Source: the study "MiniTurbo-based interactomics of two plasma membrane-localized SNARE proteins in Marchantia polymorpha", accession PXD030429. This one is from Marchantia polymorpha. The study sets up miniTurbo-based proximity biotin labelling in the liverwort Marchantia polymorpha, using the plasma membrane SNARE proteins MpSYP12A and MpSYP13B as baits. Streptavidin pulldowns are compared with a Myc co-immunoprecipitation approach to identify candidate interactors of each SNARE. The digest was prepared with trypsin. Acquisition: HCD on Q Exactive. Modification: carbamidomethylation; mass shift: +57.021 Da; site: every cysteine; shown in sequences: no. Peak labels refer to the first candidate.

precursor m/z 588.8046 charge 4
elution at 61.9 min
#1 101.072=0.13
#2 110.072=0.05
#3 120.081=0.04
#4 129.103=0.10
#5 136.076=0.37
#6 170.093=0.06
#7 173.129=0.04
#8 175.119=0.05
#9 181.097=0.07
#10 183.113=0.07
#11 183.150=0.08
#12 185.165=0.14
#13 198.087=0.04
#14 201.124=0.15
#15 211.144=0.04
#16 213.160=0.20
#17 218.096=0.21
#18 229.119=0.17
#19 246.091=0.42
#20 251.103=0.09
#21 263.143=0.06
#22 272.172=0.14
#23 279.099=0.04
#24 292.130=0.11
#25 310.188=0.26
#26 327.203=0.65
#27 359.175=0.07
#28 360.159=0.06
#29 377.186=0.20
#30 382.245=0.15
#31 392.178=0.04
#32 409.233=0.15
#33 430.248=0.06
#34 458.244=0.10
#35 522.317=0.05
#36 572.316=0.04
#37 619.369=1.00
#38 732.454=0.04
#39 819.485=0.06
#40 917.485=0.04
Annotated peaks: y1 (175.119), y2 (272.172), y3 (409.233), y4 (522.317), y5 (619.369), y5++ (310.188), y6 (732.454), y7 (819.485), b2 (229.119), b3 (392.178), a2 (201.124), internal-IP-CO (183.150), internal-IP (211.144), internal-DY-CO (251.103), internal-DY (279.099), internal-YQ (292.130), Imm-Q (101.072), Imm-H (110.072), Imm-Y (136.076)
Best candidate: IDYQESLKQQGDQSIPIHPR
Estimated confidence: 0.90
Mods: none | Theoretical neutral mass: 2351.1870 Da | Intensity explained: 52% | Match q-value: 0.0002 | Organism: Marchantia polymorpha | Precursor neutral mass: 2351.189 Da